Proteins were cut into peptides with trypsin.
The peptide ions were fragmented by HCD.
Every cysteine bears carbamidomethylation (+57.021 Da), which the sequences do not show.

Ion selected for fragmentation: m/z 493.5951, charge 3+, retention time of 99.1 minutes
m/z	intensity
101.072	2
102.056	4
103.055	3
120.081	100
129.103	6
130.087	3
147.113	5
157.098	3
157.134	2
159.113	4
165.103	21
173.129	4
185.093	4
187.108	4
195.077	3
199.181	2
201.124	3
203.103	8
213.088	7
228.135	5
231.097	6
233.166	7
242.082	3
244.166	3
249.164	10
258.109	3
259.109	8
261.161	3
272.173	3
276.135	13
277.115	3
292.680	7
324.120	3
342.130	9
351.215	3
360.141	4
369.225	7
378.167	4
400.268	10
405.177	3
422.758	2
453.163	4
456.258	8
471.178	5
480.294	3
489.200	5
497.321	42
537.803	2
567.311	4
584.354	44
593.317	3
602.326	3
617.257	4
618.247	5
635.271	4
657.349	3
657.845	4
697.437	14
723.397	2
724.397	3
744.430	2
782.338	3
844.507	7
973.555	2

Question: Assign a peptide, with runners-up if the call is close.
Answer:
#1 FQETEFLSPPRK (firm)

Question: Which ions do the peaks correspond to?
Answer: imm(F) = 120.081, y5 = 584.354, y4 = 497.321, y6 = 697.437, b2 = 276.135, y4++ = 249.164, y3 = 400.268, internal-ETE-H2O = 342.130, internal-ET-CO = 203.103, b2-NH3 = 259.109, internal-FL-CO = 233.166, y7 = 844.507, internal-ET-H2O = 213.088, y5++ = 292.680, internal-ET = 231.097, y1-H2O = 129.103, y1 = 147.113, b4-NH3 = 489.200, b5-NH3 = 618.247, internal-TEF = 378.167, y11-NH3++ = 657.845, internal-ETE = 360.141, b5 = 635.271, internal-LS-CO = 173.129, imm(E) = 102.056, internal-SP = 185.093, b5-H2O = 617.257, internal-QE = 258.109, internal-PPR = 351.215, y10++ = 602.326, internal-SP-CO = 157.098, b3 = 405.177, y1-NH3 = 130.087, internal-LS = 201.124, b6 = 782.338, y4-NH3 = 480.294, y10-H2O++ = 593.317, y11-H2O++ = 657.349, internal-FL = 261.161, y8 = 973.555, imm(Q) = 101.072, y9++ = 537.803, y7++ = 422.758

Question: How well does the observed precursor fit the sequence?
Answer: The theoretical value, m/z 493.5928, yields a relative error of +4.7 ppm.